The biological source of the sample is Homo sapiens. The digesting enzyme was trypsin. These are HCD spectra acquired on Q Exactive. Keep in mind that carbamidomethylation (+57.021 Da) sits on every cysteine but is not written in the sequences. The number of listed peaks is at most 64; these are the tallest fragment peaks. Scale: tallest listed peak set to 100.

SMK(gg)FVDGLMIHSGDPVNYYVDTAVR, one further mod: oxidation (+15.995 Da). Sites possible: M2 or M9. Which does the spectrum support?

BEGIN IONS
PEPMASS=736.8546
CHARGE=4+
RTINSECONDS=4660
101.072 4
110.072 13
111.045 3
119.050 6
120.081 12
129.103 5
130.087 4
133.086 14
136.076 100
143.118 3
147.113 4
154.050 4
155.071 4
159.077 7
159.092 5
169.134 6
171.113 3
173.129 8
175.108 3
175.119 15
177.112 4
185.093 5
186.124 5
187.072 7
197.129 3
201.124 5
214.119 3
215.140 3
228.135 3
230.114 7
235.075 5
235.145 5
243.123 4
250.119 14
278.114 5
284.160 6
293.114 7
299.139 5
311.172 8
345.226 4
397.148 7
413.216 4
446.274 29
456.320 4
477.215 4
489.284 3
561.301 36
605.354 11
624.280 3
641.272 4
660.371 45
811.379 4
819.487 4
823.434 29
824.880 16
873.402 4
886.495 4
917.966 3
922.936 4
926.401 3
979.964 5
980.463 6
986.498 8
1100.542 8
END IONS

Position of the modification: M2. Written out: SM(ox)K(gg)FVDGLMIHSGDPVNYYVDTAVR. Placement on M2 fits b2 at 235.075, b3 at 477.215 and b4 at 624.280; placement on M9 does not.

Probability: 0.99
Matched peaks:
110.072: Imm-H
120.081: Imm-F
136.076: Imm-Y
143.118: internal-GL-CO
169.134: internal-PV-CO
171.113: internal-GL
175.119: y1
186.124: internal-VN-CO
197.129: internal-PV
214.119: internal-VN
235.075: b2
250.119: internal-NY-CO
278.114: internal-NY
311.172: internal-PVN
345.226: y3
397.148: internal-HSGD
413.216: b3-CH4SO
446.274: y4
477.215: b3
489.284: internal-K(gg)FV
561.301: y5
624.280: b4
660.371: y6
823.434: y7
824.880: b14(2+)
873.402: b15(2+)
922.936: b16(2+)
979.964: b17(2+)
980.463: b17(2+) M+1
986.498: y8
1100.542: y9